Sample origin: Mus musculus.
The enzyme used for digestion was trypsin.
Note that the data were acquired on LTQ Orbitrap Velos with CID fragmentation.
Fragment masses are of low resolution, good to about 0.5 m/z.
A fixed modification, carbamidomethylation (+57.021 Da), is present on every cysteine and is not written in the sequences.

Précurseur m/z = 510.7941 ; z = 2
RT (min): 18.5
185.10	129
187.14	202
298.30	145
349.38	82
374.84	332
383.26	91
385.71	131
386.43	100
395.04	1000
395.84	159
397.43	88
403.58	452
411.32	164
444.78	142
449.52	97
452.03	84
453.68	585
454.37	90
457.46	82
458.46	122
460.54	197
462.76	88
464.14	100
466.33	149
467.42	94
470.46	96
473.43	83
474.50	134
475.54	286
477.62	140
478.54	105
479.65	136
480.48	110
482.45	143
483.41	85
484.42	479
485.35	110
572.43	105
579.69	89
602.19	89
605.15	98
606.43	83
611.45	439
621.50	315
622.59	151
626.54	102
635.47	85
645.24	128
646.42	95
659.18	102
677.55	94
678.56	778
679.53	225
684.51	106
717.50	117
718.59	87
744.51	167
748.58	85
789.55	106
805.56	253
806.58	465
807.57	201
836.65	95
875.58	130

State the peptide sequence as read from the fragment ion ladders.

The neutral mass is 1019.574 Da for the 2+ precursor at m/z 510.7941.

y ladder from the C-terminus, baseline water + proton = 19.018:
y? 185.10: +166.08 = a gap of unknown composition
y? 298.30: +113.20 = L/I
y? 397.43: +99.13 = V
y? 484.42: +86.99 = S
y? 621.50: +137.08 = H
y? 678.56: +57.06 = G
y? 806.58: +128.02 = K/Q
Last y ion to whole peptide (MH+): 214.00 = a mass that would fit D + V, or L/I + T

Together the steps give <gap 214.00>(K/Q)GHSVL<gap 166.08>, with each open stretch written as its mass. Mass does not tell L from I, so L stands for either.

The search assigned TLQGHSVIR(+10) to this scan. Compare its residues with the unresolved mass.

The gap of 214.00 is TL, calculated 214.132.
The gap of 166.08 is R(+10), calculated 166.109.
The whole peptide comes to 1019.575 Da, against 1019.574 measured.

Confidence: 99%
Annotation: y1 185.10 | y2 298.30 | b4-NH3 383.26 | y3 397.43 | y8^2 460.54 | y4 484.42 | y4 isotope 485.35 | b6-H2O 606.43 | y5 621.50 | y5 isotope 622.59 | y6 678.56 | y6 isotope 679.53 | y7-NH3 789.55 | y7 806.58 | y7 isotope 807.57 | b8 836.65